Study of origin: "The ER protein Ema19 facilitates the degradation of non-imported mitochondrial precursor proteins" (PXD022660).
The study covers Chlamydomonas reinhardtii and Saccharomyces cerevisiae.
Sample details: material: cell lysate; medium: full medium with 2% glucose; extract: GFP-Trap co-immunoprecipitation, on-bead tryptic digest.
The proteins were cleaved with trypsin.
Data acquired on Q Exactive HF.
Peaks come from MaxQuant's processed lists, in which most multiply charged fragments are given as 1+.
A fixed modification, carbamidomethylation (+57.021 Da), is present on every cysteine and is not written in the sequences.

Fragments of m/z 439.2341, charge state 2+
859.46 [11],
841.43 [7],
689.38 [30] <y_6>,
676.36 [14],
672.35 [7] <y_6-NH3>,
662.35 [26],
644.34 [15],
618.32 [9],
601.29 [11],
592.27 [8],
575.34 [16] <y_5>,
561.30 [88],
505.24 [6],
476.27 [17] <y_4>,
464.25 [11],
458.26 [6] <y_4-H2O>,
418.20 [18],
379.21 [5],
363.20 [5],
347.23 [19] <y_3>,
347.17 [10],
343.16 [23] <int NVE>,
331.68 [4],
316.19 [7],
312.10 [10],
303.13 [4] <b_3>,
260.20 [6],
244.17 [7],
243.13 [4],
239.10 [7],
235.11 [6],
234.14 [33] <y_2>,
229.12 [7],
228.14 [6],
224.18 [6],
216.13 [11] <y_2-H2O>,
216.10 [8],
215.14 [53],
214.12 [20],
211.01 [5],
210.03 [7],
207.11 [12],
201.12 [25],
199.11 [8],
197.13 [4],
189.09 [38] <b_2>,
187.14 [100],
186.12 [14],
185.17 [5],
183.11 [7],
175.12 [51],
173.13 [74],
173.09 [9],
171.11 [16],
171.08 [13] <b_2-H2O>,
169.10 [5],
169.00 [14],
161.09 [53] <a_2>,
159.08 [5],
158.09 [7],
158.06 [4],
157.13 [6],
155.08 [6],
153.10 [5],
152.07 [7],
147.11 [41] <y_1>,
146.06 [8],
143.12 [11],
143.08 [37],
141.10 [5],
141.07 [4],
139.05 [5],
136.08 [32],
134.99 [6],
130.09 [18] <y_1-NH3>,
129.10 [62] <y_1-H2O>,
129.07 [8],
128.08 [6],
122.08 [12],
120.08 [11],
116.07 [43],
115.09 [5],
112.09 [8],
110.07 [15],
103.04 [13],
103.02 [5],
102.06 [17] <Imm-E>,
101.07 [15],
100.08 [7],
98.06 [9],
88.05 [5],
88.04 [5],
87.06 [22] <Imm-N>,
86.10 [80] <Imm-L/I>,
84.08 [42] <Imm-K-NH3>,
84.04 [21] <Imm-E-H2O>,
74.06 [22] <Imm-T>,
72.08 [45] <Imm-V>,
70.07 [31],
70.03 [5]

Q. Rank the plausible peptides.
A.
#1 STNVEISK (prob. 99%)

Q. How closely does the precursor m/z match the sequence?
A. The error is -1.8 ppm relative to the theoretical m/z of 439.2349.